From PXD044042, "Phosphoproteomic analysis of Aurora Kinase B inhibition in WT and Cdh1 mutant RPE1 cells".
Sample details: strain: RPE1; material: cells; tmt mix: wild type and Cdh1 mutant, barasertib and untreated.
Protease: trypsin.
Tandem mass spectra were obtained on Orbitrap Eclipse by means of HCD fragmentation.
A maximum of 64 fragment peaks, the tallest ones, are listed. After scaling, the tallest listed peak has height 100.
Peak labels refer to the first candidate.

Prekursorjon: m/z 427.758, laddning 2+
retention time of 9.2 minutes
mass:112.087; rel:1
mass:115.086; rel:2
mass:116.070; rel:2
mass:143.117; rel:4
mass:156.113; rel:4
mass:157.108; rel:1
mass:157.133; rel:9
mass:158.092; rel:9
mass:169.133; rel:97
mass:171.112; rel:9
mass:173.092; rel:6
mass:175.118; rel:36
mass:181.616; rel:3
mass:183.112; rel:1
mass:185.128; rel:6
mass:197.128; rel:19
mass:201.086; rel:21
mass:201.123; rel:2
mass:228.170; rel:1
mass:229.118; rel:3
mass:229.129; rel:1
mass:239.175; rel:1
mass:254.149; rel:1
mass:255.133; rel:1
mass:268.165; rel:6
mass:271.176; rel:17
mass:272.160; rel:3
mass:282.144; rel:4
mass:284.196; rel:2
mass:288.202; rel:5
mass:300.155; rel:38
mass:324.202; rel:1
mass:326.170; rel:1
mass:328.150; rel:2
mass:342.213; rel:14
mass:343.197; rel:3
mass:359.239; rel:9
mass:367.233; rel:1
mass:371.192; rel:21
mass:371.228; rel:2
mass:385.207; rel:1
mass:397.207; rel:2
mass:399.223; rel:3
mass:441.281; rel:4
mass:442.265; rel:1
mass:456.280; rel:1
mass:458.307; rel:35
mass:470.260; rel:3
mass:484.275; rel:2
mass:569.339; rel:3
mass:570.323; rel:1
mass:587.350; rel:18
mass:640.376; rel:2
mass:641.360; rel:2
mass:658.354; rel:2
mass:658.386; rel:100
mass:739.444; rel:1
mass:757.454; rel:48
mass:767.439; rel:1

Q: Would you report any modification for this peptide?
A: Yes. To be listed: acetylation on the N-terminus.

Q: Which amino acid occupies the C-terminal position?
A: Arginine, i.e. R.

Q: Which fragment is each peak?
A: 112.087 = imm R-NH3, 157.108 = y1-H2O, 158.092 = y1-NH3, 175.118 = y1, 201.123 = a2, 229.118 = b2, 271.176 = y2-NH3, 288.202 = y2, 342.213 = y3-NH3, 359.239 = y3

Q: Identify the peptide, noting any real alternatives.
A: (+42.01)-VSGPLALR - confident, 99%

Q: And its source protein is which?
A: Hypermethylated in cancer 2 protein (HIC2, Q96JB3), residues 2 to 9.

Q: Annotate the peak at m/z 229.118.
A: It is b2 at m/z 229.118: the first 2 residues (VS), charge 1+.

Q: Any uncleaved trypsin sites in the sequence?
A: None.